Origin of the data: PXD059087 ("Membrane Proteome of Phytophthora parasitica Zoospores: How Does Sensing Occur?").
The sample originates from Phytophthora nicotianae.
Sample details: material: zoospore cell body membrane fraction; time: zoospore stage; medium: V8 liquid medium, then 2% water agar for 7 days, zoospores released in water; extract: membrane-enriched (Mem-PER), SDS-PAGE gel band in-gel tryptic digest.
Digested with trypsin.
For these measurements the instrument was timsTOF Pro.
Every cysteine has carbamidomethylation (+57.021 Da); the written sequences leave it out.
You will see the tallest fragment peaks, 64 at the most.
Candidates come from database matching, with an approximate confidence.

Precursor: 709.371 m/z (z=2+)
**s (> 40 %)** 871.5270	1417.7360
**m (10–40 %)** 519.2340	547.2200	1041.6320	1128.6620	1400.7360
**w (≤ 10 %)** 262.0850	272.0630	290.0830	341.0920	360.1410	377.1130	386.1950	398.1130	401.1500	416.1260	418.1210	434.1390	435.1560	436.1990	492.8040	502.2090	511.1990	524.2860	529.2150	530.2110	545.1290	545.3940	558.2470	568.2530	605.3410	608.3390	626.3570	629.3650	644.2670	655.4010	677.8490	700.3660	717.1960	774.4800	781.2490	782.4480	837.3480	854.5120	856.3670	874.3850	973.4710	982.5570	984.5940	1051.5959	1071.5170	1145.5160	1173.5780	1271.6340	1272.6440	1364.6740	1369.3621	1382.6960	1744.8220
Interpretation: CQ[Deamidated]SGLPTQVVTVK 0.99
Mods: deamidation on Q2
Chemical formula: C60H104N16O21S
Calculated monoisotopic mass: 1416.7283 Da
Share of listed intensity explained: 73%
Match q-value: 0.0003
Precursor neutral mass: 1416.727 Da
Order not shown by the fragments: T7-V10, T11-V12
Peak identities: 871.5270 (y8) | 1417.7360 (precursor) | 1128.6620 (y11) | 1041.6320 (y10) | 547.2200 (b5) | 434.1390 (b4) | 290.0830 (b2) | 416.1260 (b4-H2O) | 529.2150 (b5-H2O) | 700.3660 (precursor-H2O++) | 984.5940 (y9) | 377.1130 (b3) | 774.4800 (y7) | 655.4010 (y6-H2O) | 262.0850 (a2) | 854.5120 (y8-NH3) | 1272.6440 (b12 13C) | 1071.5170 (b10) | 626.3570 (internal PTQVVT) | 629.3650 (y12++) | 644.2670 (b6) | 492.8040 (y9++) | 856.3670 (b8-NH3) | 1271.6340 (b12)